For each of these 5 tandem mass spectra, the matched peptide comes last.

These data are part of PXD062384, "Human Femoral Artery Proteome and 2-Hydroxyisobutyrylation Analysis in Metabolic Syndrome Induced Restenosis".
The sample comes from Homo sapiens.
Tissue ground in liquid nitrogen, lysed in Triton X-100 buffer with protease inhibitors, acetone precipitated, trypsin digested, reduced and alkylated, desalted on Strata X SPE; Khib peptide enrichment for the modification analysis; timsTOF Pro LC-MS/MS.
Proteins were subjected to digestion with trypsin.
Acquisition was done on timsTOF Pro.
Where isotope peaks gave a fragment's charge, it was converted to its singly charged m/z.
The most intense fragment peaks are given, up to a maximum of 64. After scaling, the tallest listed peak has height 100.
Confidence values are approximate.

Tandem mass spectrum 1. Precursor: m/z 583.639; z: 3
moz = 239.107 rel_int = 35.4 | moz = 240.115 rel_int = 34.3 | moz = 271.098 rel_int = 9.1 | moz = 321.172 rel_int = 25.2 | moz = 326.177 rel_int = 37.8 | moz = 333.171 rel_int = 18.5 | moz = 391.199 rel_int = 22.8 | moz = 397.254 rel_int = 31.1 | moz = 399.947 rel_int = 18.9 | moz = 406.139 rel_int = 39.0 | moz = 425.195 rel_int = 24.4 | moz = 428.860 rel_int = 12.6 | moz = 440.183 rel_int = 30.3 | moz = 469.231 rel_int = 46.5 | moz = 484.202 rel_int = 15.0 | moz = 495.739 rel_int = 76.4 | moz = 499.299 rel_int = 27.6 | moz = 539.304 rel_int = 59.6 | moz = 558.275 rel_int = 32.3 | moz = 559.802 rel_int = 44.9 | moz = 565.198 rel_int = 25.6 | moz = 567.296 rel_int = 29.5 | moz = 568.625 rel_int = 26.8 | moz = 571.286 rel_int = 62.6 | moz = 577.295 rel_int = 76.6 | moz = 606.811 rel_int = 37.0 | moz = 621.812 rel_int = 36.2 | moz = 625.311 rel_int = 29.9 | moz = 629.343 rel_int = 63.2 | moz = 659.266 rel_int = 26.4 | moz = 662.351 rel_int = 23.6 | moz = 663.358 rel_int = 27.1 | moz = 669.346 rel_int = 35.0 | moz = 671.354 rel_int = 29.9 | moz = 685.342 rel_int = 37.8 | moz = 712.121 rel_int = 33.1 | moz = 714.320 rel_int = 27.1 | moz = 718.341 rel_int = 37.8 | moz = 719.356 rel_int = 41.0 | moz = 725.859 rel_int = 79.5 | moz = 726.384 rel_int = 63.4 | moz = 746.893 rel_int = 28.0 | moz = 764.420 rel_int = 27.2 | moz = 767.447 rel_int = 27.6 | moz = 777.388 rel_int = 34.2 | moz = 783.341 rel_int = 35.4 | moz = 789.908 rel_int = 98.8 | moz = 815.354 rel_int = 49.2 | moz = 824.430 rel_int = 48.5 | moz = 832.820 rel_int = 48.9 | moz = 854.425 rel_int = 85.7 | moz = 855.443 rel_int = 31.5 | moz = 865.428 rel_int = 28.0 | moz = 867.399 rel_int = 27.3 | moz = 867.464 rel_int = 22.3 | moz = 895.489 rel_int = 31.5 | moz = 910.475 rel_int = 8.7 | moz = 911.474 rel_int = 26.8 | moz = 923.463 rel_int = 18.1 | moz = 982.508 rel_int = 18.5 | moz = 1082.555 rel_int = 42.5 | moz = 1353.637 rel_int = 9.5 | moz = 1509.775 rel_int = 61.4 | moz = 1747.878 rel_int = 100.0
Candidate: VAKPEELQWELGGHR (90%)
Mods: none
Chemical formula: C78H121N23O23
Cleavages seen: 6 of 14
Explained peaks: y(5) = 539.30, b(11)^2 = 662.35, y(12)^2 = 725.86, y(13)^2 = 789.91, y(7) = 854.43, b(8) = 895.49, y(11) = 1353.64

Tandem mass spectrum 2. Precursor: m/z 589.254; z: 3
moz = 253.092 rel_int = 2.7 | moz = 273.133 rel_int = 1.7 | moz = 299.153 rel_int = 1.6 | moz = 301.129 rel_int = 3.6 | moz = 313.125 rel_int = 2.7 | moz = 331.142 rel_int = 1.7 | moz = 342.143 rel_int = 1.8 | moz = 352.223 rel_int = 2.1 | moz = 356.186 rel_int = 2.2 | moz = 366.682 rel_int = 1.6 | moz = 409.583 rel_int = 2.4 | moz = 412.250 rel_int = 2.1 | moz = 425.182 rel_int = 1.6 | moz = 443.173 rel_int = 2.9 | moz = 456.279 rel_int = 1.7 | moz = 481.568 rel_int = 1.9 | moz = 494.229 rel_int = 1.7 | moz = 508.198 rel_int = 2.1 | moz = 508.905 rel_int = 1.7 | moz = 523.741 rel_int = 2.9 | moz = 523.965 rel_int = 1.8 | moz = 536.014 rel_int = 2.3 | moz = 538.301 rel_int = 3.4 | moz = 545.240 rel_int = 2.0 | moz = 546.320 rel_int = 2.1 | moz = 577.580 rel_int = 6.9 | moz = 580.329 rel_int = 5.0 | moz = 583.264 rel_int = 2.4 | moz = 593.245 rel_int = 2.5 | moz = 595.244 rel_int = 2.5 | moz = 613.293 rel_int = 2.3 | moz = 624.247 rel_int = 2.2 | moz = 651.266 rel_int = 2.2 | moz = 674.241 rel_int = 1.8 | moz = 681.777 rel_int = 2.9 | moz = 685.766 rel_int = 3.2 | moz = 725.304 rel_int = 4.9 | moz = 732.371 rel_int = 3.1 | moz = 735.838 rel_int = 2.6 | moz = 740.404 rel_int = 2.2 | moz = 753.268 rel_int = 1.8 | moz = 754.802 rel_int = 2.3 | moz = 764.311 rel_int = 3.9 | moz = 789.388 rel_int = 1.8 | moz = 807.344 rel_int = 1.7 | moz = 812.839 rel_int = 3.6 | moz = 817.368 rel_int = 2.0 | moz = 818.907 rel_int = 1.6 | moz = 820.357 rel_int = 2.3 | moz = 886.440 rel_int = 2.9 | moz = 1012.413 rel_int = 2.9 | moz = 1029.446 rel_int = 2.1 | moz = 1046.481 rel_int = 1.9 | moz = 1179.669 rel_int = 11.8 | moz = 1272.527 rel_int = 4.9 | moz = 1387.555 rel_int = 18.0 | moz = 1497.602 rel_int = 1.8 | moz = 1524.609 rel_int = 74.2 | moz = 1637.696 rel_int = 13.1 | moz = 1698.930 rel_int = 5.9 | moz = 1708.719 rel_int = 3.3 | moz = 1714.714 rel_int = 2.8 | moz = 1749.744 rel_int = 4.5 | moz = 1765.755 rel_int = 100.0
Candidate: GALHDENTC[Carbamidomethyl]NRYC[Carbamidomethyl]R (90%)
Mods: carbamidomethylation on C9 and carbamidomethylation on C13
Chemical formula: C69H108N26O25S2
Cleavages seen: 6 of 13
Explained peaks: y(10)-NH3^2 = 685.77, b(8)-H2O = 820.36, y(7)-NH3 = 1012.41, y(7) = 1029.45, y(9) = 1272.53, y(10) = 1387.56, y(11) = 1524.61, y(12) = 1637.70, y(13) = 1708.72, precursor = 1765.76

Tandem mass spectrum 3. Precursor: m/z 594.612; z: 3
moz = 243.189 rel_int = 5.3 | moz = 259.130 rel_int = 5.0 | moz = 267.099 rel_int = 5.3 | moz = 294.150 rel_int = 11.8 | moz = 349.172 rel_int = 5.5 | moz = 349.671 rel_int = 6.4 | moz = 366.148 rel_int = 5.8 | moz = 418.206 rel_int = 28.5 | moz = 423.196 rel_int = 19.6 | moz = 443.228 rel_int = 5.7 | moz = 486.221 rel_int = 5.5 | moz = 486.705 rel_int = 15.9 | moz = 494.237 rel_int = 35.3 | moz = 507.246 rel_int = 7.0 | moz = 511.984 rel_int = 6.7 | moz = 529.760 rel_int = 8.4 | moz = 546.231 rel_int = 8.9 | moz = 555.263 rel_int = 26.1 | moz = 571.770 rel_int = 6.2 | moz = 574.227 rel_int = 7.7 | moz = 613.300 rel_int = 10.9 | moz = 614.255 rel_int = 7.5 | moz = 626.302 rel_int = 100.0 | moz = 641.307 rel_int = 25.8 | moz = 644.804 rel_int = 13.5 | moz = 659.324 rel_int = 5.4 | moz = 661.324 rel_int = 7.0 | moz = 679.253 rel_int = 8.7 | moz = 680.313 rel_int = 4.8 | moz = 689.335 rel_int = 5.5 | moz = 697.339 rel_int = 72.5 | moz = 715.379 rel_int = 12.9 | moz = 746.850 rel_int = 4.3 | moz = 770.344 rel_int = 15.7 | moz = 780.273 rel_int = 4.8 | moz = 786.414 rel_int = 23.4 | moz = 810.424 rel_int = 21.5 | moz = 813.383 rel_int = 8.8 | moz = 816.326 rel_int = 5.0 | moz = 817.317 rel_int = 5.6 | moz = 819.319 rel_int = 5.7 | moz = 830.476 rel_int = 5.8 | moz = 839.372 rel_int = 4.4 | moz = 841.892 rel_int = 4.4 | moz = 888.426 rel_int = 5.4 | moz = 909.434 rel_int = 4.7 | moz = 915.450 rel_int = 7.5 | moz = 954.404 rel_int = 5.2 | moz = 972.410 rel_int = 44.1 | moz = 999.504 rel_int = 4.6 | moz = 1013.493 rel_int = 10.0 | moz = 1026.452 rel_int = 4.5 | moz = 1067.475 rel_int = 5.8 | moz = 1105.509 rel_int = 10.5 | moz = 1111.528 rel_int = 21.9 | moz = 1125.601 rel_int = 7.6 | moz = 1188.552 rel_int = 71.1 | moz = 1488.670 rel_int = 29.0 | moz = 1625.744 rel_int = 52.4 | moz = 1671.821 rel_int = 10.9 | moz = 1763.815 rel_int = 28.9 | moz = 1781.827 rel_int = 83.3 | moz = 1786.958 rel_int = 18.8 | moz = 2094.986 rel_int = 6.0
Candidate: RHEAFESDLAAHQDR (90%)
Mods: none
Chemical formula: C74H112N26O26
Cleavages seen: 12 of 14
Explained peaks: y(6)^2 = 349.17, y(3) = 418.21, b(8)^2 = 486.71, y(4) = 555.26, y(5) = 626.30, b(5) = 641.31, y(11)^2 = 644.80, y(12)^2 = 680.31, y(6) = 697.34, b(13)^2 = 746.85, b(6) = 770.34, y(7) = 810.42, y(14)^2 = 813.38, b(7)-H2O = 839.37, b(8)-H2O = 954.40, b(8) = 972.41, b(9)-H2O = 1067.48, y(13) = 1488.67, y(14) = 1625.74, precursor = 1781.83

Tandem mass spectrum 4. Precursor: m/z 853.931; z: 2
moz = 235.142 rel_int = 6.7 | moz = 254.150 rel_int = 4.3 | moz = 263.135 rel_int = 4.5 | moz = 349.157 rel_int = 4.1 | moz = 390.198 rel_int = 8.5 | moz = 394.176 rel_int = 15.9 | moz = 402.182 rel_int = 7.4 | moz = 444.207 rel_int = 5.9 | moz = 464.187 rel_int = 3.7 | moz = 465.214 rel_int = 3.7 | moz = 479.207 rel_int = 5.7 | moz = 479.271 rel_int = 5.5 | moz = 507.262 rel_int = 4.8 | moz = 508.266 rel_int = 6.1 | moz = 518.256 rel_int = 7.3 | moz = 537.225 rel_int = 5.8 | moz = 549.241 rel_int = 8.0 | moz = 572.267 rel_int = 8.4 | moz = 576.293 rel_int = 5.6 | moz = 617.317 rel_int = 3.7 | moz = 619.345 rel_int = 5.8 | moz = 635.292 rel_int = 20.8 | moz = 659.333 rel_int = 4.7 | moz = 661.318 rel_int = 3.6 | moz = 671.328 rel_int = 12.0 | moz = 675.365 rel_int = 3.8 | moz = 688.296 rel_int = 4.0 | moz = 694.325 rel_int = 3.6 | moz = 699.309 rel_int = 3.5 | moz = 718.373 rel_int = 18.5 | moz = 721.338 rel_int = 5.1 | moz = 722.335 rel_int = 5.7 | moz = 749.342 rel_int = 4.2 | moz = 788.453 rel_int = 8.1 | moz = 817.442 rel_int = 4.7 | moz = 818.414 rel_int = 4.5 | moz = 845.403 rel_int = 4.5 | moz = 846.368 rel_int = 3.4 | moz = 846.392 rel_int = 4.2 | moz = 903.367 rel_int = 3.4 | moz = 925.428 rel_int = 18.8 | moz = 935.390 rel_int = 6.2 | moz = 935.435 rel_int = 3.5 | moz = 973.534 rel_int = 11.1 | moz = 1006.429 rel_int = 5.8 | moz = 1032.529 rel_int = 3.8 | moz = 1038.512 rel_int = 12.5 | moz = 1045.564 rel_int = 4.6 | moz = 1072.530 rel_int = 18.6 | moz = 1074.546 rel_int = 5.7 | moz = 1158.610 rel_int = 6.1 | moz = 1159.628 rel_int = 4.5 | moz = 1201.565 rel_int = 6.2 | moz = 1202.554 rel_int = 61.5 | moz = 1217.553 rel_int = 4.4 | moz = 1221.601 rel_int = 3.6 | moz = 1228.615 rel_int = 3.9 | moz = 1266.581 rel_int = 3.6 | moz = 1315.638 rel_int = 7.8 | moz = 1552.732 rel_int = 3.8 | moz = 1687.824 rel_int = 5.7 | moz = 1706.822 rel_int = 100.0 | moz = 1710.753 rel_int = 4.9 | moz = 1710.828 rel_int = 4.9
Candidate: AC[Carbamidomethyl]IGFGGNLVSIQNEK (90%)
Mods: carbamidomethylation on C2
Chemical formula: C73H119N21O24S
Cleavages seen: 7 of 15
Explained peaks: y(3) = 390.20, b(4) = 402.18, y(4) = 518.26, y(6) = 718.37, y(7) = 817.44, y(15)^2 = 818.41, y(11) = 1158.61

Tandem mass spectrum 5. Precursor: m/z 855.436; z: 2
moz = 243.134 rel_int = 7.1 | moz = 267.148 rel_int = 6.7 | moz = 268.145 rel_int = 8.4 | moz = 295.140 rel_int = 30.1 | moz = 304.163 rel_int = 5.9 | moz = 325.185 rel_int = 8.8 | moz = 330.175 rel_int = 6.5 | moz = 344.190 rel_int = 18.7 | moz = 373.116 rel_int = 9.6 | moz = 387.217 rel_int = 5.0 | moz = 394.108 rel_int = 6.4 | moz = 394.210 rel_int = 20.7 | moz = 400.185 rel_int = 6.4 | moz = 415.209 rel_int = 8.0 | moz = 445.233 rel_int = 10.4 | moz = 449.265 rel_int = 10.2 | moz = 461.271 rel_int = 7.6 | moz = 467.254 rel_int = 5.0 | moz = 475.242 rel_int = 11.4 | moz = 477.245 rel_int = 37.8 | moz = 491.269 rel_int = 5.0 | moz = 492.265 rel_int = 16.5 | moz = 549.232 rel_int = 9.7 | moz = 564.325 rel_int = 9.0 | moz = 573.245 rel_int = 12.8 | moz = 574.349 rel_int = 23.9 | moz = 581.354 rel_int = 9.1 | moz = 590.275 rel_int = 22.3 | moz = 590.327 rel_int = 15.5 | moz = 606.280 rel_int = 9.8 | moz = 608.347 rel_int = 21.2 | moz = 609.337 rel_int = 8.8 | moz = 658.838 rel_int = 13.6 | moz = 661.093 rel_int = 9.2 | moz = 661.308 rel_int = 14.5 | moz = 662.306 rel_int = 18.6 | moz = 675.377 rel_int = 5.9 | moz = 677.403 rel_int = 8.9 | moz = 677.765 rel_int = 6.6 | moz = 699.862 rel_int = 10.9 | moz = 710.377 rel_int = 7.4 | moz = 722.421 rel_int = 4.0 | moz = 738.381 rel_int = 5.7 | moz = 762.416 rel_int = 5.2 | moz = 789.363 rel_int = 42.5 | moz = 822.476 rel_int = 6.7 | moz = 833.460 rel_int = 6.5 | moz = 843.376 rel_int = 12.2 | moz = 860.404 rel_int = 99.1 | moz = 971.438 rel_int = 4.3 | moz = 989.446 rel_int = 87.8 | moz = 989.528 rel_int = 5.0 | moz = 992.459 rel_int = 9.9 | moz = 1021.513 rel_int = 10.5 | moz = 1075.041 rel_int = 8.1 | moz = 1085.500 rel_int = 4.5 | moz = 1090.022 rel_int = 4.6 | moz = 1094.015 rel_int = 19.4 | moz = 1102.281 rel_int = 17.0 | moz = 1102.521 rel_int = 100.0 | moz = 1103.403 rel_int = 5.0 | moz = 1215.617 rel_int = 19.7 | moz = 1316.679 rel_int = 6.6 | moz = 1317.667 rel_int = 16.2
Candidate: FFVTLLEAQADYHR (99%)
Mods: none
Chemical formula: C80H116N20O22
Cleavages seen: 10 of 13
Explained peaks: internal LE = 243.13, a(2) = 267.15, b(2) = 295.14, b(3) = 394.21, internal EAQA = 400.19, y(3) = 475.24, b(4)-H2O = 477.25, y(4)-NH3 = 573.25, y(4) = 590.28, b(5)-H2O = 590.33, b(5) = 608.35, y(11)^2 = 658.84, y(5) = 661.31, y(12)-NH3^2 = 699.86, y(6) = 789.36, y(7)-NH3 = 843.38, y(7) = 860.40, y(8)-H2O = 971.44, y(8) = 989.45, y(9)-NH3 = 1085.50, y(9) = 1102.52, y(10) = 1215.62, y(11) = 1316.68